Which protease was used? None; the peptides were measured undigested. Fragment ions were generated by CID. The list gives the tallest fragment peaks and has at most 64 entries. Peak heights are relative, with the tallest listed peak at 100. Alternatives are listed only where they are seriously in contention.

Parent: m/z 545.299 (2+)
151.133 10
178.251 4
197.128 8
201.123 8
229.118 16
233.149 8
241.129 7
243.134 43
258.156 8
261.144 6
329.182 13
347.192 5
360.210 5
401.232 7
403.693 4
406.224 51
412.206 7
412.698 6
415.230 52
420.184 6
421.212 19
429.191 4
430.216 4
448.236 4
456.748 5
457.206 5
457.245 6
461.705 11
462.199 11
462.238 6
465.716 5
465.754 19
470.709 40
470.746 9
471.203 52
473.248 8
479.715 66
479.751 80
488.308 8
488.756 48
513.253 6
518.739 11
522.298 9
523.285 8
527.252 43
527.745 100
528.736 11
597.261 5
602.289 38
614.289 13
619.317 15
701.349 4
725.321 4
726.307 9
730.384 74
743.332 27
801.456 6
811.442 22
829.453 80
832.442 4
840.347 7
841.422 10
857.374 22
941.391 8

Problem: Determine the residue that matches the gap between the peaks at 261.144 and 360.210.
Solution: The gap comes to 99.066. The residue that fits is valine (V), residue mass 99.068.

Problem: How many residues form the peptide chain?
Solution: Number of residues: 9.

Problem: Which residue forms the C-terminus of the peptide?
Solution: Leucine or isoleucine, L/I.

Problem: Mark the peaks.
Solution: y2 261.144; y3 360.210; y4 488.308; y7 832.442; b2 258.156; b4 473.248; b5 602.289; b6 730.384; b7 829.453; b7^2 415.230; b8^2 479.751; y2-H2O 243.134; b2-NH3 241.129; b7-H2O 811.442; b7-H2O^2 406.224; b8-H2O^2 470.746; a7 801.456; int VE-CO 201.123; int VE 229.118

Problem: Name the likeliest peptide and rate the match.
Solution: TRTNEKVEL, secure
Probably mixed in: QREEAENTL/2 at m/z 545.26, with y2 233.149; y3 347.192; b5 614.289; b6 743.332; b7 857.374